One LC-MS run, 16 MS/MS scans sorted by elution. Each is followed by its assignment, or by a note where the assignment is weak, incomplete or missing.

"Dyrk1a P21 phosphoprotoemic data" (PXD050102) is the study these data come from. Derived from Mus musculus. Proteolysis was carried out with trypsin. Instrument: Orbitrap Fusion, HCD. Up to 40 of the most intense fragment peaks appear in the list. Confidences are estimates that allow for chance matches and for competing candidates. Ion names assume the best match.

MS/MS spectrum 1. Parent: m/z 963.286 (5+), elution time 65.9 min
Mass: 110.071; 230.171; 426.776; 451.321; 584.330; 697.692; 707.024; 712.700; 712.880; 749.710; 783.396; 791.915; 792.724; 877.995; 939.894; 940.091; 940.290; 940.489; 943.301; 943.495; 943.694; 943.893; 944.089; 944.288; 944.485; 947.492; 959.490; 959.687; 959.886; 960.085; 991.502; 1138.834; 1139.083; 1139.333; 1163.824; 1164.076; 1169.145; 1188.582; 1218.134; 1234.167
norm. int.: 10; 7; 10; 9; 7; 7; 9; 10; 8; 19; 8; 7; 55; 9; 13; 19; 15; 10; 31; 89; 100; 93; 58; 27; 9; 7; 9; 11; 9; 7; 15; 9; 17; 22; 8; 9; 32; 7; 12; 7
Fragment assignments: 451.321 y1, 1218.134 y17++, 426.776 b2++, 584.330 b5++, 712.880 b8++, 791.915 b10++, 991.502 b15++, 707.024 b16+++, 749.710 b17+++, 1188.582 b18++, 792.724 b18+++, 877.995 y11-H3PO4++, 1169.145 y17-H3PO4++, 783.396 b10-NH3++, 943.301 parent-H3PO4^5, 959.490 parent-NH3^5, 110.071 imm H, 943.495 parent-H3PO4^5 isotope, 943.694 parent-H3PO4^5 2nd isotope, 943.893 parent-H3PO4^5 3rd isotope, 959.687 parent-NH3^5 isotope, 959.886 parent-NH3^5 2nd isotope, 960.085 parent-NH3^5 3rd isotope
Top candidate: (tmtpro)-K(tmtpro)DEGEGAEASVGAGDHQEPGVETVGESASK(tmtpro)ES(ph)ELK(tmtpro) picked at isotope +2 (weak); else (tmtpro)-K(tmtpro)DEGEGAEASVGAGDHQEPGVETVGESAS(ph)K(tmtpro)ESELK(tmtpro) picked at isotope +2 (very weak); else (tmtpro)-K(tmtpro)DEGEGAEASVGAGDHQEPGVETVGES(ph)ASK(tmtpro)ESELK(tmtpro) picked at isotope +2 (very weak)
Observed mass: 4811.394 Da (M+2 peak)

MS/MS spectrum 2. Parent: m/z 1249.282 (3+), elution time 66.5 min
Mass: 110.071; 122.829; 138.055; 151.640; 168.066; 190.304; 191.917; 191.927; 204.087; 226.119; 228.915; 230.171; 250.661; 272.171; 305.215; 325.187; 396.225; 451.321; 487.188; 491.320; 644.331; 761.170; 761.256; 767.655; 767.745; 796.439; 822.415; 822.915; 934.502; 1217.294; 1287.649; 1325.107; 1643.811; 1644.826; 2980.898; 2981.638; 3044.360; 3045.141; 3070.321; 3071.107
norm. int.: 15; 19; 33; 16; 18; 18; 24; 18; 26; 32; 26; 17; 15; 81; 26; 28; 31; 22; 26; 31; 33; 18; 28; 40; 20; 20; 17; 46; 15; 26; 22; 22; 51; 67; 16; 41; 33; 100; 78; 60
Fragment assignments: 451.321 y1, 796.439 y4, 1287.649 y8, 644.331 y8++, 1643.811 y12, 822.415 y12++, 110.071 imm H, 305.215 intact tag, 822.915 y12++ isotope, 1644.826 y12 isotope
Top candidate: (tmtpro)-S(ph)SSLSAATSSQTNPQVAVPSTAPEQHSEEK(tmtpro) picked at isotope +2 (very weak); else (tmtpro)-SSSLS(ph)AATSSQTNPQVAVPSTAPEQHSEEK(tmtpro) picked at isotope +2 (very weak); else (tmtpro)-SSS(ph)LSAATSSQTNPQVAVPSTAPEQHSEEK(tmtpro) picked at isotope +2 (very weak); else (tmtpro)-SS(ph)SLSAATSSQTNPQVAVPSTAPEQHSEEK(tmtpro) picked at isotope +2 (very weak)
Observed mass: 3744.824 Da (M+2 peak)

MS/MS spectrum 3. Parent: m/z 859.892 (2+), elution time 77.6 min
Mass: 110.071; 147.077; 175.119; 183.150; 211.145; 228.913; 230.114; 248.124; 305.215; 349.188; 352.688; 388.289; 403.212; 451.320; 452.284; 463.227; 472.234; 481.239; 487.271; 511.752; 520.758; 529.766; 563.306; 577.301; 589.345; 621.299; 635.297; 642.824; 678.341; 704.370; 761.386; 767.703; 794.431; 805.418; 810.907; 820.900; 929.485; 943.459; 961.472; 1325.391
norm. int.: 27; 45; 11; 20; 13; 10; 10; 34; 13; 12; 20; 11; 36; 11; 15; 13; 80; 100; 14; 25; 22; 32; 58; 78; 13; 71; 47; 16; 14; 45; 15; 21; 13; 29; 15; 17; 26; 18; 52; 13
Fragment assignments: 147.077 y1, 248.124 y2, 452.284 b1, 589.345 b2, 704.370 b3, 805.418 b4, 635.297 b8++, 230.114 y2-H2O, 961.472 b6-H3PO4, 481.239 b6-H3PO4++, 529.766 b7-H3PO4++, 810.907 parent-H3PO4++, 183.150 internal PL-CO, 211.145 internal PL, 110.071 imm H, 305.215 intact tag
Top candidate: (tmtpro)-FHDTSS(ph)PLMATQ (strong); else (tmtpro)-FHDTS(ph)SPLMATQ (very weak)
Share of listed intensity explained: 45%; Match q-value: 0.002; Observed mass: 1717.769 Da; Order not shown by the fragments: S5-L8, M9-A10

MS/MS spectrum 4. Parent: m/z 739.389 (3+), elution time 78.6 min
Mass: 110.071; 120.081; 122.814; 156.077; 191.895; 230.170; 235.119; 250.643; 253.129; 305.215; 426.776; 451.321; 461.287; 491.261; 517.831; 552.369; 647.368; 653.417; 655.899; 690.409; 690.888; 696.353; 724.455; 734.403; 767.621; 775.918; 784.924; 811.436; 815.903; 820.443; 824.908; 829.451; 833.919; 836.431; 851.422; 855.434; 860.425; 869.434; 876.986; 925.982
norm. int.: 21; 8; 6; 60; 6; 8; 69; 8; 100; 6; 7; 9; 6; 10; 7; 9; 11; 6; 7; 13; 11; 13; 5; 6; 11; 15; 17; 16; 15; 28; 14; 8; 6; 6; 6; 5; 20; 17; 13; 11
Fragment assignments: 156.077 y1, 253.129 y2, 426.776 b2++, 696.353 b7++, 833.919 b10++, 869.434 b11++, 925.982 b12++, 235.119 y2-H2O, 461.287 b3-H3PO4++, 517.831 b4-H3PO4++, 647.368 b7-H3PO4++, 690.888 b8-H3PO4++, 734.403 b9-H3PO4++, 784.924 b10-H3PO4++, 824.908 b10-H2O++, 820.443 b11-H3PO4++, 860.425 b11-H2O++, 876.986 b12-H3PO4++, 110.071 imm H, 305.215 intact tag
Top candidate: (tmtpro)-K(tmtpro)DS(ph)LGSDSSTAIIPH (very strong)
Share of listed intensity explained: 71%; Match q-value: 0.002; Observed mass: 2215.145 Da; Order not shown by the fragments: K1-D2, S3-D7, S8-T10

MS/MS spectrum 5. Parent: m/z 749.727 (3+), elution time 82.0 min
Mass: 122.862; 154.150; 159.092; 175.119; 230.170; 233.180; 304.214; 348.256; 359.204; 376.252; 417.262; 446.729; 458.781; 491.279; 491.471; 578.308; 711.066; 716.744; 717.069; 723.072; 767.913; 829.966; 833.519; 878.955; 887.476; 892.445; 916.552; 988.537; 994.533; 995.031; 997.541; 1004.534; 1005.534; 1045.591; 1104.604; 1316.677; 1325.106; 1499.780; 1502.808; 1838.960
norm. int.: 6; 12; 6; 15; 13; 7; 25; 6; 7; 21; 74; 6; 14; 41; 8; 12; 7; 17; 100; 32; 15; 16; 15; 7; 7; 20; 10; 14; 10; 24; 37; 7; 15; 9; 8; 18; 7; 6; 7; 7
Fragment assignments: 175.119 y1, 304.214 y2++, 833.519 y4, 417.262 y4++, 878.955 y11++, 376.252 b1, 491.279 b2, 916.552 y5-H2O, 458.781 y5-H2O++, 1045.591 y6-H2O, 829.966 y11-H3PO4++, 887.476 y12-H3PO4++, 1316.677 b9-H3PO4, 348.256 a1, 717.069 parent-H3PO4+++, 159.092 imm W
Top candidate: (tmtpro)-AN(deam)S(ph)WQLVETPEK(tmtpro)R (weak); else (tmtpro)-ANSWQLVET(ph)PEK(tmtpro)R picked at isotope +1 (very weak)
Observed mass: 2246.159 Da

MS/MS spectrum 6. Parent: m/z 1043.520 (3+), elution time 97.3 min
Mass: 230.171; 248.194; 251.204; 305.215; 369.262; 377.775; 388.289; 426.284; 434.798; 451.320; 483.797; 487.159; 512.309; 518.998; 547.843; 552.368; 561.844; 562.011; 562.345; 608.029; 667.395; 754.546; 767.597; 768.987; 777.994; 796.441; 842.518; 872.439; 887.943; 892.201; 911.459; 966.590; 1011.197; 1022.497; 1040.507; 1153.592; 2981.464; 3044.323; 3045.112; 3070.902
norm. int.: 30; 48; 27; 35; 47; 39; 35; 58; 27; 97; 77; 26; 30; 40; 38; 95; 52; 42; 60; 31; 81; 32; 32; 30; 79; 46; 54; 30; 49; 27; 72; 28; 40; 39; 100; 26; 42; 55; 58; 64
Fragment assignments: none made
Top candidate: no confident match
Observed mass: 3127.538 Da

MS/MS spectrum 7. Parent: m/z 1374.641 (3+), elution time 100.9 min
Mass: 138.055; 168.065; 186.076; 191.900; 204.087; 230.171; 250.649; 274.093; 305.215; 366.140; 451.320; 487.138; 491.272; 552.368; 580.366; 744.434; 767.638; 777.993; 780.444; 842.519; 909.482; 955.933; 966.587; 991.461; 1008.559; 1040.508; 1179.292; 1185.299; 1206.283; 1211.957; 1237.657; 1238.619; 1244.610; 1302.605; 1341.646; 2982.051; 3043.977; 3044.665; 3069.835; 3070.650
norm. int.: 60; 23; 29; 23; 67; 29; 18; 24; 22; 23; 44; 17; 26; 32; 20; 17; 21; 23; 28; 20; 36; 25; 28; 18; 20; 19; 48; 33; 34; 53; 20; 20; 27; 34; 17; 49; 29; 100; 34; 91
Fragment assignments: 451.320 y1, 580.366 y2, 780.444 y4, 909.482 y5, 1008.559 y6, 1237.657 y8, 744.434 b4, 1302.605 b10-H3PO4, 955.933 b17-H3PO4++, 991.461 b18-H3PO4++, 1341.646 parent-H3PO4+++, 305.215 intact tag
Top candidate: (tmtpro)-RGPEGEGS(ph)MDGPGPQGDAPSFLSDSATQVEAEEK(tmtpro) picked at isotope +1 (strong)
Share of listed intensity explained: 23%; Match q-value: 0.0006; Observed mass: 4120.901 Da (M+1 peak); Order not shown by the fragments: R1-E4, G5-A26, T27-Q28, A31-E32

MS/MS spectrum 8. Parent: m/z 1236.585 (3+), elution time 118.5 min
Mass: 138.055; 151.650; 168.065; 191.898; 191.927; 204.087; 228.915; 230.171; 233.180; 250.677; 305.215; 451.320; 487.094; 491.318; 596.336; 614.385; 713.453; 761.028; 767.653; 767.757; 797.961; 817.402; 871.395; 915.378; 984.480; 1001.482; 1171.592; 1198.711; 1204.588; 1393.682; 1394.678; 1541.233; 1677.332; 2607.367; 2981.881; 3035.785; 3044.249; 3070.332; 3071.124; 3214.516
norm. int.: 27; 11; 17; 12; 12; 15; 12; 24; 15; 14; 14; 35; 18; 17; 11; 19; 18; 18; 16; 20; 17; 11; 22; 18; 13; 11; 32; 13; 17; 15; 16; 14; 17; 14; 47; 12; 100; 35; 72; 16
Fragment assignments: 451.320 y1, 614.385 y2, 713.453 y3, 1198.711 y8, 596.336 b3, 871.395 b5, 984.480 b6, 305.215 intact tag
Top candidate: (tmtpro)-GAYC(cam)DLS(ph)S(ph)EEEEK(tmtpro)AGNESLGVVYK(tmtpro) picked at isotope +1 (very weak); else (tmtpro)-GAYC(cam)DLSS(ph)EEEEK(tmtpro)AGNES(ph)LGVVYK(tmtpro) picked at isotope +1 (very weak); else (tmtpro)-GAYC(cam)DLS(ph)SEEEEK(tmtpro)AGNES(ph)LGVVYK(tmtpro) picked at isotope +1 (very weak); else (tmtpro)-GAYC(cam)DLS(ph)S(ph)EEEEK(tmtpro)AGN(deam)ESLGVVYK(tmtpro) (very weak)
Observed mass: 3706.733 Da (M+1 peak)

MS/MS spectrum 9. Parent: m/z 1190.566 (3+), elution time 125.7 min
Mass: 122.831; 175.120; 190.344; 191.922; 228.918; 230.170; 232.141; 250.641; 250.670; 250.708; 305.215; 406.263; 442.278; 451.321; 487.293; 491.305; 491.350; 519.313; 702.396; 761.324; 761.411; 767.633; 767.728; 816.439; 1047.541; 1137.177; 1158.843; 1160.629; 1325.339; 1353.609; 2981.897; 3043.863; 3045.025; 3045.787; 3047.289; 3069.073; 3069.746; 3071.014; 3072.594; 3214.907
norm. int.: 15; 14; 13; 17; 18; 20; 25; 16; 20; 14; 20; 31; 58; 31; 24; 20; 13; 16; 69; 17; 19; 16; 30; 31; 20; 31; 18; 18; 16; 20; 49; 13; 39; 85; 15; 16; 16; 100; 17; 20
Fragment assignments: 175.120 y1, 232.141 y2, 442.278 y4, 702.396 y6, 816.439 y7, 406.263 b1, 1047.541 b7, 1160.629 b8, 761.324 y13-NH3++, 1353.609 y24-NH3++, 305.215 intact tag
Top candidate: (tmtpro)-TPSQQSNILDNGQEDVS(ph)PSGQWNPYPLGR picked at isotope +1 (weak); else (tmtpro)-TPSQQSNILDN(deam)GQEDVS(ph)PSGQWNPYPLGR (very weak); else (tmtpro)-TPSQQSNILDNGQEDVSPS(ph)GQWNPYPLGR picked at isotope +1 (very weak)
Observed mass: 3568.676 Da (M+1 peak)

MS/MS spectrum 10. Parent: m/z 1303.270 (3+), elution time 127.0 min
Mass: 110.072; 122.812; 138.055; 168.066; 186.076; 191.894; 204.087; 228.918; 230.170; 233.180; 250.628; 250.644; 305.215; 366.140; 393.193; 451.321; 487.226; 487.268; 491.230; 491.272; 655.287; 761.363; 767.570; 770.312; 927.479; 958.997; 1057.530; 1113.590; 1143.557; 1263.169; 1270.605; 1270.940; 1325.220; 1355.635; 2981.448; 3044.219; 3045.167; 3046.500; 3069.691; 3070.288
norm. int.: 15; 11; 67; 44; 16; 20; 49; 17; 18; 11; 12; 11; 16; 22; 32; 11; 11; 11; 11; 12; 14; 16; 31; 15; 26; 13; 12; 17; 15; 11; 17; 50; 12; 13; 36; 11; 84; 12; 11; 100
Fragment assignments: 393.193 y3, 655.287 y5, 770.312 y6, 927.479 b6, 305.215 intact tag
Top candidate: (tmtpro)-GYSSLDQS(ph)PDEK(tmtpro)PLVALDTDSDDDFDMSR picked at isotope +1 (weak); else (tmtpro)-GYSSLDQSPDEK(tmtpro)PLVALDTDS(ph)DDDFDMSR picked at isotope +1 (very weak); else (tmtpro)-GYSSLDQSPDEK(tmtpro)PLVALDT(ph)DSDDDFDMSR picked at isotope +1 (very weak)
Observed mass: 3906.788 Da (M+1 peak)

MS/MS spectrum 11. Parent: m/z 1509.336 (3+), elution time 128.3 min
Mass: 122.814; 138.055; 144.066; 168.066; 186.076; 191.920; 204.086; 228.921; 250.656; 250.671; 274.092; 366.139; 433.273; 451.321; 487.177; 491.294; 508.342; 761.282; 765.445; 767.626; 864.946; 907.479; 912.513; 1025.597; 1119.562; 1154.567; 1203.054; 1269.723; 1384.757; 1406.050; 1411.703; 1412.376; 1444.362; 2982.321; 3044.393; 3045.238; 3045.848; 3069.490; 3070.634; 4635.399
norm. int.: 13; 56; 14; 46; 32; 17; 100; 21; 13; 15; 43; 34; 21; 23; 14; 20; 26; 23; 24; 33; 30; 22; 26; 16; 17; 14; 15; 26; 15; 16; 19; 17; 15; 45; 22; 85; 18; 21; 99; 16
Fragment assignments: 451.321 y1, 508.342 y2, 765.445 y4, 912.513 y5, 1025.597 y6, 1269.723 y8, 433.273 b1, 907.479 b6, 1119.562 b8, 864.946 b14-H3PO4++
Top candidate: (tmtpro)-QSQGTTPDTT(ph)PARTPTEEGT(ph)PTS(ph)EQNPFLFQEGK(tmtpro) (very weak); else (tmtpro)-QSQGTTPDTTPART(ph)PTEEGT(ph)PTS(ph)EQNPFLFQEGK(tmtpro) (very weak); else (tmtpro)-QSQGTTPDTT(ph)PARTPTEEGT(ph)PT(ph)SEQNPFLFQEGK(tmtpro) (very weak); else (tmtpro)-QSQGTTPDTT(ph)PARTPT(ph)EEGT(ph)PTSEQNPFLFQEGK(tmtpro) (very weak)
Observed mass: 4524.986 Da

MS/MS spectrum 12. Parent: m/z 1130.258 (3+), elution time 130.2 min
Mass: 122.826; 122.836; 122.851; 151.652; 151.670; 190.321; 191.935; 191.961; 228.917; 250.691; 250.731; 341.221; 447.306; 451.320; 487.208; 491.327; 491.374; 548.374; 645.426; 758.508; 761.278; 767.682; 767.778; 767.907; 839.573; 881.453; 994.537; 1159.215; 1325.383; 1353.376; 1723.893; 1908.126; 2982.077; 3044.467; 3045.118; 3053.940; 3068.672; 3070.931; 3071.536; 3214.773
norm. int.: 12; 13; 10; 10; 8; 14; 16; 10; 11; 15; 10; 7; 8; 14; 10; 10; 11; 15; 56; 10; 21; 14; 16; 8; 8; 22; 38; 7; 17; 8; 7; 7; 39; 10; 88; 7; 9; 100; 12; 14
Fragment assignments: 451.320 y1, 548.374 y2, 645.426 y3, 758.508 y4, 881.453 b6, 994.537 b7
Top candidate: (tmtpro)-ASSTTELPPEYLTSPLSQQS(ph)QLPPK(tmtpro) picked at isotope +1 (very weak); else (tmtpro)-ASSTTELPPEYLTS(ph)PLSQQSQLPPK(tmtpro) picked at isotope +1 (very weak); else (tmtpro)-ASSTTELPPEY(ph)LTSPLSQQSQLPPK(tmtpro) picked at isotope +1 (very weak); else (tmtpro)-ASSTTELPPEYLTSPLS(ph)QQSQLPPK(tmtpro) picked at isotope +1 (very weak)
Observed mass: 3387.752 Da (M+1 peak)

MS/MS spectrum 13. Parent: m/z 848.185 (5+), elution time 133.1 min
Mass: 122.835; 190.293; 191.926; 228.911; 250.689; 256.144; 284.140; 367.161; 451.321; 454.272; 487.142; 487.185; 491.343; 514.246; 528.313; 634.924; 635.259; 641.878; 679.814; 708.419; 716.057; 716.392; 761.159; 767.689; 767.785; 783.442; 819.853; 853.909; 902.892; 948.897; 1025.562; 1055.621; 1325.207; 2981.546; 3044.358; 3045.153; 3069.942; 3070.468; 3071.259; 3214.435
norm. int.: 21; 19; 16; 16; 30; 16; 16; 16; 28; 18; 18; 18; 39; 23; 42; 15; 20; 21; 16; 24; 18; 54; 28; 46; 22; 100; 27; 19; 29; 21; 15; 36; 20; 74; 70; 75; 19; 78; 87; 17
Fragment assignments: none made
Top candidate: no confident match
Observed mass: 4235.889 Da

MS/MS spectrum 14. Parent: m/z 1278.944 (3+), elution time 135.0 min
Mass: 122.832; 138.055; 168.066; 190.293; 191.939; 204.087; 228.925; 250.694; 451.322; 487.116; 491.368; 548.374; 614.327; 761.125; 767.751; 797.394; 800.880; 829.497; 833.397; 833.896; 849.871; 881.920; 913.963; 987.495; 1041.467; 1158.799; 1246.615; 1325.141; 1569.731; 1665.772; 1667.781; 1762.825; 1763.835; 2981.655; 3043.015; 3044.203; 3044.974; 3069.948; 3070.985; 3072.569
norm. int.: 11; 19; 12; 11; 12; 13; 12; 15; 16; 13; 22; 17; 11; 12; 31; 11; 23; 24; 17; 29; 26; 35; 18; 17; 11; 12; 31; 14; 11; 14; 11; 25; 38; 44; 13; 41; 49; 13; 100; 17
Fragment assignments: 797.394 y7, 1041.467 y9, 1665.772 y15, 833.397 y15++, 1762.825 y16, 881.920 y16++, 849.871 b11++, 829.497 b4-H3PO4, 614.327 b8-H3PO4++, 800.880 b11-H3PO4++, 913.963 b13-H3PO4++, 987.495 b14-H3PO4++, 833.896 y15++ isotope, 1763.835 y16 isotope
Top candidate: (tmtpro)-ERRT(ph)PADDEEDILFPPPTLTDEDFSPFGSR picked at isotope +1 (strong)
Share of listed intensity explained: 35%; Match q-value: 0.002; Observed mass: 3833.810 Da (M+1 peak); Order not shown by the fragments: E1-D11, I12-F14, P16-D21, E22-D23, F24-R30

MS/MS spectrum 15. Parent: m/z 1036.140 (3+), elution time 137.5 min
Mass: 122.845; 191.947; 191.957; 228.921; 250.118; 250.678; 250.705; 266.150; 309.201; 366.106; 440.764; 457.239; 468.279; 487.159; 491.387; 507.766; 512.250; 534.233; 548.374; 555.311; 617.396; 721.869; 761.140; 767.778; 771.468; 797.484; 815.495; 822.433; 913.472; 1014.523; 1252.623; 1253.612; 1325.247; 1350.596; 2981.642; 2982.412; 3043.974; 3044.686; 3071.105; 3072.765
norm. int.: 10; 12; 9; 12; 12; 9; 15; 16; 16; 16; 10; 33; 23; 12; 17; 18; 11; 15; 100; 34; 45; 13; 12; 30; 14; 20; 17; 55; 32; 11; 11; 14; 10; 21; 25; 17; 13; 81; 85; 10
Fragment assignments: 548.374 y2, 913.472 y5, 457.239 y5++, 1014.523 y6, 507.766 y6++, 468.279 b1, 555.311 b2, 617.396 y3-H3PO4, 309.201 y3-H3PO4++, 815.495 y5-H3PO4, 721.869 y10-H2O++, 822.433 b5-H3PO4, 1350.596 b9-H3PO4, 366.106 internal PTS(ph)
Top candidate: (tmtpro)-YSPTS(ph)PTYS(ph)PTSPVYTPTS(ph)PK(tmtpro) (very weak); else (tmtpro)-YSPTS(ph)PTYSPTS(ph)PVYTPTS(ph)PK(tmtpro) (very weak); else (tmtpro)-YSPT(ph)SPTYS(ph)PTSPVYTPTS(ph)PK(tmtpro) (very weak)
Observed mass: 3105.398 Da

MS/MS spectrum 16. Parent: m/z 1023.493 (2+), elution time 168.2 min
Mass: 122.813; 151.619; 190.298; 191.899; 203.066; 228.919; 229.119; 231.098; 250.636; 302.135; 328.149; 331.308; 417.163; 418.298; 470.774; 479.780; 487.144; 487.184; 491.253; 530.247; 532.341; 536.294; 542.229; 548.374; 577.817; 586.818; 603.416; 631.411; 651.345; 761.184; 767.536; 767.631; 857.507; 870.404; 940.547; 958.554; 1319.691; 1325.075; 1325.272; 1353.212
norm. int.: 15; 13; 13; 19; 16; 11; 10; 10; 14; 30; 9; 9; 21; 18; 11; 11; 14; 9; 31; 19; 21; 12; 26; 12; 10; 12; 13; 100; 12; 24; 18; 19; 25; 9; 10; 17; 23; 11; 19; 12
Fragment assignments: 418.298 b1, 532.341 b2, 631.411 b3, 857.507 b5, 958.554 b6, 1319.691 b9, 203.066 y2-H3PO4, 302.135 y3-H3PO4, 417.163 y4-H3PO4, 530.247 y5-H3PO4, 940.547 b6-H2O, 603.416 a3, 229.119 internal EV, 231.098 internal ET, 328.149 internal PET
Top candidate: (tmtpro)-LNVPETMTEVLDVS(ph)D (very strong)
Share of listed intensity explained: 48%; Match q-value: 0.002; Observed mass: 2044.971 Da; Order not shown by the fragments: P4-E5, M7-E9, V10-D15